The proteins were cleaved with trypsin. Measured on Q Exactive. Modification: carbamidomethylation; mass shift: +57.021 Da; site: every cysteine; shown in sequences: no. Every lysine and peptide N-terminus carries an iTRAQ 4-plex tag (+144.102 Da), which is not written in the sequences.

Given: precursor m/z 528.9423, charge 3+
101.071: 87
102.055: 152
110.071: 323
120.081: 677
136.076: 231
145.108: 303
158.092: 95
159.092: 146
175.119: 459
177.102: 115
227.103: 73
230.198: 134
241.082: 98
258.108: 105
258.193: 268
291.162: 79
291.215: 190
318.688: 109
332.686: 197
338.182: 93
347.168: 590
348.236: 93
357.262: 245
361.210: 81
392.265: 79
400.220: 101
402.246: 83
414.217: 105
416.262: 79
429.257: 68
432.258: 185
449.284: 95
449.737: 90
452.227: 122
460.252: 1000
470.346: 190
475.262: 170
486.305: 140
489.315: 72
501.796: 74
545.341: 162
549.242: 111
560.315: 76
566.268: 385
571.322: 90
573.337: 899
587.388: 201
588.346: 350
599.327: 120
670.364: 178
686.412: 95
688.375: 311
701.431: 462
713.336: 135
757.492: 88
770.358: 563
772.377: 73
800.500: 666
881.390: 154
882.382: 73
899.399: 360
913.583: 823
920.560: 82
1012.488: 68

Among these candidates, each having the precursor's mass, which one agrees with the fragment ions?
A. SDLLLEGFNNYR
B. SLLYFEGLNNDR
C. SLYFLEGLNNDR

Answer: A
b and y ions with a match: 11 for A, 1 for B and 1 for C.

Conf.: 99%
Peak annotations: 460.252: b3; 573.337: b4; 120.081: immonium F; 347.168: b2; 770.358: y6; 175.119: y1; 566.268: y4; 899.399: y7; 145.108: cleaved tag; 136.076: immonium Y; 432.258: a3; 545.341: a4; 881.390: y7-H2O; 102.055: immonium E; 713.336: y5; 452.227: y3; 549.242: y4-NH3; 158.092: y1-NH3; 338.182: y2; 882.382: y7-NH3; 1012.488: y8